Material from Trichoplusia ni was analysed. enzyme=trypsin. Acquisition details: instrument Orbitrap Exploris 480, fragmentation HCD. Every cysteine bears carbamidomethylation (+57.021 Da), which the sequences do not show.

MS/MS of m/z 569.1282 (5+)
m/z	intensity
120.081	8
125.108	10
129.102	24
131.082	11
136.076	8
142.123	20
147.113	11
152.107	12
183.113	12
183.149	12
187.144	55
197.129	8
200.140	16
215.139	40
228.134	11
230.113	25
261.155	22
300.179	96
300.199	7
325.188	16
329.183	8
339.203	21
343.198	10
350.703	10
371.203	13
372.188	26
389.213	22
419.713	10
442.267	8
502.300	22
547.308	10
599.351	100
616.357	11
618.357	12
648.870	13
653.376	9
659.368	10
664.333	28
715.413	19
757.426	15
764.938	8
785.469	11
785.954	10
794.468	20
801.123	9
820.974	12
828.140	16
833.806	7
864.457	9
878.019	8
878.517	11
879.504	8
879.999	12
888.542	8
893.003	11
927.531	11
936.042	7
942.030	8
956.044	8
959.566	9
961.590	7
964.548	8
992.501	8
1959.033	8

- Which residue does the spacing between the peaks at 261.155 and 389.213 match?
  Taking the difference yields 128.058, in agreement with glutamine (Q), residue mass 128.059.

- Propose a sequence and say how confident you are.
  LTQVLNTHYIAPHRLLLTGTPLQNK (confidence 0.99)

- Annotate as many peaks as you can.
  147.113,y1 +K
261.155,y2 +N
131.082,y2^2+
389.213,y3 +Q
502.300,y4 +L
599.351,y5 +P
300.179,y5^2+
350.703,y6^2+ +T
757.426,y7 +G
794.468,y14^2+
833.806,y22^3+
215.139,b2 +LT
343.198,b3 +Q
442.267,b4 +V
879.504,b15^2+
936.042,b16^2+ +L
129.102,y1-18
371.203,y3-18
372.188,y3-17
785.469,y14-18^2+
785.954,y14-17^2+
820.974,y15-18^2+
878.019,y16-17^2+
197.129,b2-18
325.188,b3-18
927.531,b16-17^2+
187.144,a2
200.140,internal QV-28
228.134,internal QV
230.113,internal TQ
329.183,internal TQV
339.203,internal PLQ
136.076,imm. Y
878.517,y16-17^2+ isotope
879.999,b15^2+ isotope

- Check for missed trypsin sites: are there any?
  1 altogether: after R14.

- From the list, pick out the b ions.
  b2, b3, b4, b15 and b16.

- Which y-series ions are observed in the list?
  y1, y2, y3, y4, y5, y6, y7, y14 and y22.

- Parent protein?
  ATP-dependent helicase brm (LOC113492515, A0A7E5VBY5), residues 995 to 1019.